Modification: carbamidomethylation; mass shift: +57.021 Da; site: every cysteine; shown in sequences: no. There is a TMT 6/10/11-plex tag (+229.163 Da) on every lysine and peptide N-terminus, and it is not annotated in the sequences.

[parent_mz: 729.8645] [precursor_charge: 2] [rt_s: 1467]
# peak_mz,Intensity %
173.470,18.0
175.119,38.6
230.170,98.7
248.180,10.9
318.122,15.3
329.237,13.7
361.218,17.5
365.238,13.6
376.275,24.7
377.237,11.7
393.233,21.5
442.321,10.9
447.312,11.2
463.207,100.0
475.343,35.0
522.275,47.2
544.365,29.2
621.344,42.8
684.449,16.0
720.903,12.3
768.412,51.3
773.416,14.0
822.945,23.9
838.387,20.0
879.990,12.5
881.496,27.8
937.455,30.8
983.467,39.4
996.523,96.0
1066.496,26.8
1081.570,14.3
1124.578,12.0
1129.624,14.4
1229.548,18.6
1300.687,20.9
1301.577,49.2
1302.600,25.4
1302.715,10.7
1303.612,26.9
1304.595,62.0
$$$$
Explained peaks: {"175.119": "y1", "230.170": "cleaved tag", "318.122": "y2-17", "365.238": "a1", "393.233": "b1", "463.207": "y3", "522.275": "b2", "621.344": "b3", "768.412": "b4", "838.387": "y6", "881.496": "b5", "937.455": "y7", "996.523": "b6", "1066.496": "y8", "1124.578": "b7"}
Possible identities: {"YEVFLDQCR": 0.99}
Formula: C62[13C]4H100N15[15N]O19S | Calculated mass: 1457.7176 Da | Intensity explained: 54% | Backbone bonds with an ion: 8 of 8 | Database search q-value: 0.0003 | Species: Chaetomium thermophilum | Order not shown by the fragments: none

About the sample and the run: The biological material was derived from Thermochaetoides thermophila. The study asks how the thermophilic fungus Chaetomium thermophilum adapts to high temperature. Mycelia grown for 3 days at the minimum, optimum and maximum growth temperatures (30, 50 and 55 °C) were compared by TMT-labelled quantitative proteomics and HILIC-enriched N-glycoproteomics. Sample details: strain: CGMCC 3.17990; material: mycelium; medium: CCM medium; time: 3 days growth; temperature: 30, 50 and 55 °C mixed in one TMT set; fraction: 1. The enzyme used for digestion was trypsin. Fragmentation: HCD; instrument: Q Exactive Plus.